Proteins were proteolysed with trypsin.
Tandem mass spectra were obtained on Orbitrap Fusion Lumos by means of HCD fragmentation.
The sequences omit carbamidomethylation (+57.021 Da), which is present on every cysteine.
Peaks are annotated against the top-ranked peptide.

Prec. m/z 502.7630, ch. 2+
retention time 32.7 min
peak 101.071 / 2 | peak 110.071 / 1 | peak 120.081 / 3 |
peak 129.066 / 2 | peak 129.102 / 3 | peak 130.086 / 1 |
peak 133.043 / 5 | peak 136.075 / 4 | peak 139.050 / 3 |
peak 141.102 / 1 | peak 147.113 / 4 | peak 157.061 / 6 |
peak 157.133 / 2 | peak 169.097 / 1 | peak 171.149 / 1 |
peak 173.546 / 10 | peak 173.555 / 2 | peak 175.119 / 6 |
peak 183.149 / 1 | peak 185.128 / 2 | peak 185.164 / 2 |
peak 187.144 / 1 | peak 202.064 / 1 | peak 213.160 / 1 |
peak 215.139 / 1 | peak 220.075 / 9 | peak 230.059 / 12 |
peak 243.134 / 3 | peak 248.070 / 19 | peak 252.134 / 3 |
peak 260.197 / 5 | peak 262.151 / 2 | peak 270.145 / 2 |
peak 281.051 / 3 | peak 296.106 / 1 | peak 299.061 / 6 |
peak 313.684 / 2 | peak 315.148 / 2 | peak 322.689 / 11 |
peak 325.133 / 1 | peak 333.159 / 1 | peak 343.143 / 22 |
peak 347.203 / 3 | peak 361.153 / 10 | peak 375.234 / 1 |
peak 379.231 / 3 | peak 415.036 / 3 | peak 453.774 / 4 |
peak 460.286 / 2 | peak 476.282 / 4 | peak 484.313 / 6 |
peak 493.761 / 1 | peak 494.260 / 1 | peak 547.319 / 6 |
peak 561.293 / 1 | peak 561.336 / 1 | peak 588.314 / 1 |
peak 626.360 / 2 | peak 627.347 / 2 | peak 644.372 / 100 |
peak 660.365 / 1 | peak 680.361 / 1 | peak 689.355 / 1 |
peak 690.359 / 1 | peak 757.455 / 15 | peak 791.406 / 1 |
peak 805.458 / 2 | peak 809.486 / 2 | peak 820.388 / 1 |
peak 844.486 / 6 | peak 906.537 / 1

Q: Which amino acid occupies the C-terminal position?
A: Arginine (R).

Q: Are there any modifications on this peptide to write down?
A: Nope.

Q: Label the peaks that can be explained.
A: 101.071 = imm. Q, 133.043 = a(1), 175.119 = y(1), 185.164 = internal-VI-CO, 213.160 = internal-VI, 215.139 = internal-LE-CO, 220.075 = a(2), 230.059 = b(2)-H2O, 243.134 = internal-LE, 248.070 = b(2), 313.684 = y(5)-H2O++, 322.689 = y(5)++, 333.159 = a(3), 343.143 = b(3)-H2O, 361.153 = b(3), 379.231 = y(6)++, 493.761 = p-H2O++, 626.360 = y(5)-H2O, 627.347 = y(5)-NH3, 644.372 = y(5), 757.455 = y(6), 844.486 = y(7)

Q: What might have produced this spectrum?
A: CSLEQVIR, 95%

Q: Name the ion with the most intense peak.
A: The identity of the m/z 644.372 peak is y(5): the last 5 residues (EQVIR), charge 1+.